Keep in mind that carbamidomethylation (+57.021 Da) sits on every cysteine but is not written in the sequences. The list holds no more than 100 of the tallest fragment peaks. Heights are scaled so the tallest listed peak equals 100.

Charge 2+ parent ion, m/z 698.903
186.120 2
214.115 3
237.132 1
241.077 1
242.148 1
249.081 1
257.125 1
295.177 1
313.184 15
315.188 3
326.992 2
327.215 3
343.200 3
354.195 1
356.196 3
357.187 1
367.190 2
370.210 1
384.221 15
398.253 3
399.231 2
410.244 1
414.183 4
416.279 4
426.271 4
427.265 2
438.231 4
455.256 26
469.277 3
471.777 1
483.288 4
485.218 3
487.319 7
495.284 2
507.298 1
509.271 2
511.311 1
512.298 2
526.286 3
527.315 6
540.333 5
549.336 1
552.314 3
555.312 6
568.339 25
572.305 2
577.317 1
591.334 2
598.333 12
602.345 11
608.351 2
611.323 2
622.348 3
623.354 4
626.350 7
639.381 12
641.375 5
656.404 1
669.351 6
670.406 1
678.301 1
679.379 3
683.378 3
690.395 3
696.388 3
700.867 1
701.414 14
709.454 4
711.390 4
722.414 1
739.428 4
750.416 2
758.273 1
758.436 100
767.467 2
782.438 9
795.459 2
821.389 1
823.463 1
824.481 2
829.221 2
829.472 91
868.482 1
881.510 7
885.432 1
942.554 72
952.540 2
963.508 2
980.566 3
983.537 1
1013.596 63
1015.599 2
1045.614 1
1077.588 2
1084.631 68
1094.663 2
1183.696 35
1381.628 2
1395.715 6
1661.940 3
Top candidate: NVVAAIAGVDAIVGK
Certainty: secure, 99%
Not ruled out: none in contention
Formula: C62H109N17O19
Bond coverage: 10 of 14
Organism: Periconia digitata
Ions assigned: 186.120 = a2, 214.115 = b2, 242.148 = internal VAA, 295.177 = b3-H2O, 313.184 = b3, 367.190 = b4-NH3, 384.221 = b4, 416.279 = y4, 427.265 = a5, 438.231 = b5-NH3, 455.256 = b5, 471.777 = y10 2+, 487.319 = y5, 507.298 = y11 2+, 568.339 = b6, 602.345 = y6, 622.348 = b7-NH3, 639.381 = b7, 679.379 = b8-NH3, 690.395 = parent-NH3 2+, 696.388 = b8, 701.414 = y7, 758.436 = y8, 767.467 = a9, 795.459 = b9, 829.472 = y9, 942.554 = y10, 963.508 = b11-H2O, 1013.596 = y11, 1077.588 = b12-NH3, 1084.631 = y12, 1183.696 = y13

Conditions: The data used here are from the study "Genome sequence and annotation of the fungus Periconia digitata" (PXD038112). Organism of origin: Periconia digitata. The sample: strain: Y3 (CNCM I-4278); material: mycelium. Digestion: trypsin. The instrument in this experiment was timsTOF Pro.